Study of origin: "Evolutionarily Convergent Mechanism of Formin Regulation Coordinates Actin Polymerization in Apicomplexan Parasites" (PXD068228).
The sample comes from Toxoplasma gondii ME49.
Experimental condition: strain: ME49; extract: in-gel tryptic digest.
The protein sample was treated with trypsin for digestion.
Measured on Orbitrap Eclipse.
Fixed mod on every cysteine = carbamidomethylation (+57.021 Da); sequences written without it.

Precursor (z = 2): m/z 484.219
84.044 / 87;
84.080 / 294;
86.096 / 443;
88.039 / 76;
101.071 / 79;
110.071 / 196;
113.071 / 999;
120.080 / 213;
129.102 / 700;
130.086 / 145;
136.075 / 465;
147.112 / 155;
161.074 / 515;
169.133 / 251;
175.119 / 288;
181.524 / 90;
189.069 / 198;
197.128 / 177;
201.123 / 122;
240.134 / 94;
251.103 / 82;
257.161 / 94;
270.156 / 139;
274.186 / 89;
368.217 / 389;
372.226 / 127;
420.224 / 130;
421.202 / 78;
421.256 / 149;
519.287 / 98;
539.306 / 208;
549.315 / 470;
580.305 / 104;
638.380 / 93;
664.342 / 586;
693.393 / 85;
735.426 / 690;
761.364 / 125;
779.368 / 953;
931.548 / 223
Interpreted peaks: 175.119 (y1), 274.186 (y2), 421.256 (y3), 549.315 (y5), 664.342 (y6), 779.368 (y7), 189.069 (b2), 257.161 (y2-NH3), 761.364 (y7-H2O), 161.074 (a2), 88.039 (Imm-D), 120.080 (Imm-F)
Sequence: GMDDGAFVR (confidence 0.99)
Theoretical neutral mass: 966.4229 Da | Cleavages seen: 6 of 8 | Order taken from the database: G1-M2, G5-A6